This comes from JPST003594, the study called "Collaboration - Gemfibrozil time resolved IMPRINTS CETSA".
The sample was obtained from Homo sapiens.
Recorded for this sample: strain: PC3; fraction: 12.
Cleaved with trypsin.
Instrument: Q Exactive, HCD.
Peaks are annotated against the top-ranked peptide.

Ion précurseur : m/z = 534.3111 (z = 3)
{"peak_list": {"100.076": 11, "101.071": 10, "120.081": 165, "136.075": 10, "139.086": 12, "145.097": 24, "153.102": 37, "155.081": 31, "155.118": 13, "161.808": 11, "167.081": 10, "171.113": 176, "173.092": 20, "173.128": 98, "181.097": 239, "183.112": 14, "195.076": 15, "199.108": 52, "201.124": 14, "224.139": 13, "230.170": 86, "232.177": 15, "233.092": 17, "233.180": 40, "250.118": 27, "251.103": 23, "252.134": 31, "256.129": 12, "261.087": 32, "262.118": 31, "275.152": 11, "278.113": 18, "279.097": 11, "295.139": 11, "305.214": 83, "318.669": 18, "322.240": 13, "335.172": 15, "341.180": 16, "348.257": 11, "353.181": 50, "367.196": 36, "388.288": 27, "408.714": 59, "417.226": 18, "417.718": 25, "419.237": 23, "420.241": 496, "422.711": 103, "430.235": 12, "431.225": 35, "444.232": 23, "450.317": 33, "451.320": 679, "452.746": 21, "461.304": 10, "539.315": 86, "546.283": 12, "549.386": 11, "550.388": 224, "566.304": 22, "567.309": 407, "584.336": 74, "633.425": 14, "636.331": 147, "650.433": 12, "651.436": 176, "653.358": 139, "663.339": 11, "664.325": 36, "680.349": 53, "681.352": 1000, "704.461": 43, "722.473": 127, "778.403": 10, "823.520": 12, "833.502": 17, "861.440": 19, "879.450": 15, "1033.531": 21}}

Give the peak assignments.
120.081 imm. F
145.097 int(TA-CO)
155.081 int(TA-H2O)
171.113 int(PT-CO)
173.092 int(TA)
173.128 int(TV-CO)
181.097 int(PT-H2O)
183.112 int(TV-H2O)
199.108 int(PT)
201.124 int(TV)
262.118 int(FN)
305.214 intact tag
420.241 b1+
451.320 y1+
539.315 a2+
550.388 y2+
567.309 b2+
633.425 y3-H2O+
651.436 y3+
653.358 a3+
663.339 b3-H2O+
664.325 b3-NH3+
681.352 b3+
704.461 y4-H2O+
722.473 y4+
778.403 b4+
823.520 y5+
861.440 b5-H2O+
879.450 b5+
1033.531 b7-H2O+

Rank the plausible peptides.
1. (+304.21)-DFNPTATVK(+304.21) [99%]

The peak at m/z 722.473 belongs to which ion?
m/z 722.473 is labelled y4+, which refers to the last 4 residues (ATVK), charge 1+.